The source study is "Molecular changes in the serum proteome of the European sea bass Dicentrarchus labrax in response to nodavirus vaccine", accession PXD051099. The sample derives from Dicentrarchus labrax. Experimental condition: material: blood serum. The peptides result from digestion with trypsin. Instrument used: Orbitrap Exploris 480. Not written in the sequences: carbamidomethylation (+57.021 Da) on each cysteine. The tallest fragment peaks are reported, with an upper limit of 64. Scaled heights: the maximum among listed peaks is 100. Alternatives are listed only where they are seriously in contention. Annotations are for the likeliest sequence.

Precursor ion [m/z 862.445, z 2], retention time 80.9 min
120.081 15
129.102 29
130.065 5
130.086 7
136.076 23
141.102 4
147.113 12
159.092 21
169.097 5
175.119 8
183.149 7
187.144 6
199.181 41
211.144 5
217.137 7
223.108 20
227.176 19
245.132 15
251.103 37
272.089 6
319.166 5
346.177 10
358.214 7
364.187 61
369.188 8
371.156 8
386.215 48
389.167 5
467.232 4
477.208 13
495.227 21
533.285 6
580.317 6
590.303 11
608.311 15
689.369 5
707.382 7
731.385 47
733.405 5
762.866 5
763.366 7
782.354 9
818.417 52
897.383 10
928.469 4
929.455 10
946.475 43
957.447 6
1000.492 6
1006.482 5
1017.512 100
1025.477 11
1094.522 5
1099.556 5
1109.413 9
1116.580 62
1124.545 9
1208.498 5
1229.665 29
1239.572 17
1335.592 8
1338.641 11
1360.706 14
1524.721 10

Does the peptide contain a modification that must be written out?
No, nothing to report.

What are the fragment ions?
120.08 imm(F)
136.08 imm(Y)
175.12 y(1)
217.14 int. LM-CO
223.11 a(2)
245.13 int. LM
251.10 b(2)
346.18 b(3)-H2O
358.21 int. LML
364.19 b(3)
369.19 y(4)-NH3
386.22 y(4)
467.23 a(4)
495.23 b(4)
533.29 y(5)
580.32 a(5)
590.30 b(5)-H2O
608.31 b(5)
689.37 b(6)-H2O
707.38 b(6)
731.39 y(7)
818.42 y(8)
928.47 y(9)-H2O
929.46 y(9)-NH3
946.48 y(9)
1000.49 y(10)-NH3
1017.51 y(10)
1099.56 y(11)-NH3
1116.58 y(11)
1229.67 y(12)
1360.71 y(13)

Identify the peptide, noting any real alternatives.
SYLMLVAQSPTFPGGR
Confidence: almost certain